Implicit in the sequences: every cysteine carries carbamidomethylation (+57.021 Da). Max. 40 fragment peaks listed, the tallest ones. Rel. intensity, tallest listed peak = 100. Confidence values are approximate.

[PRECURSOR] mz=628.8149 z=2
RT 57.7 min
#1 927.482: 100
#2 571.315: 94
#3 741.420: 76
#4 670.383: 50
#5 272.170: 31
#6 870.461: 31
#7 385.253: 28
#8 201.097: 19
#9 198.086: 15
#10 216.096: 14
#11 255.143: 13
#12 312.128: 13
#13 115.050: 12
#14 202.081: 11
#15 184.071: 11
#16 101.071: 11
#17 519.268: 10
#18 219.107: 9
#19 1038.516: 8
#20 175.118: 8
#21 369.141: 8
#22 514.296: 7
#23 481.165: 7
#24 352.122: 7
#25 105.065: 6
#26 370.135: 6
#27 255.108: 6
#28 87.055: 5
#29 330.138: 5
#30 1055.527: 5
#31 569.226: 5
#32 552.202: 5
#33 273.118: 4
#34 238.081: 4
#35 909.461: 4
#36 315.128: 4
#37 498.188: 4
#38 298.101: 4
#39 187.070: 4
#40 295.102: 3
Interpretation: GGSQGEAVGELPR
Match probability: 99%
Chemical formula: C51H85N17O20; Theoretical neutral mass: 1255.6157 Da; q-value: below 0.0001; Protein: 2',3'-cyclic-nucleotide 3'-phosphodiesterase (Cnp, P16330); Order not fixed by the main ion series: none
Peak assignments:
- 87.055: a2
- 101.071: imm. Q
- 115.050: b2
- 175.118: y1
- 184.071: b3-H2O
- 187.070: GE internal
- 198.086: SQ-H2O internal
- 202.081: b3
- 216.096: SQ internal
- 255.108: GSQ-H2O internal
- 255.143: y2-NH3
- 272.170: y2
- 273.118: GSQ internal
- 312.128: b4-H2O
- 315.128: QGE internal
- 330.138: b4
- 370.135: b5-NH3
- 385.253: y3
- 498.188: b6-H2O
- 514.296: y4
- 519.268: y10-H2O^2
- 569.226: b7-H2O
- 571.315: y5
- 670.383: y6
- 741.420: y7
- 870.461: y8
- 927.482: y9
- 1038.516: y10-NH3

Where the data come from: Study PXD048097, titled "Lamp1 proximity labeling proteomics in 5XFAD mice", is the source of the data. Organism: Mus musculus. Sample details: treatment: proximity labeling with Lamp1 bait. The digest was prepared with trypsin. Which instrument and fragmentation? Q Exactive and HCD.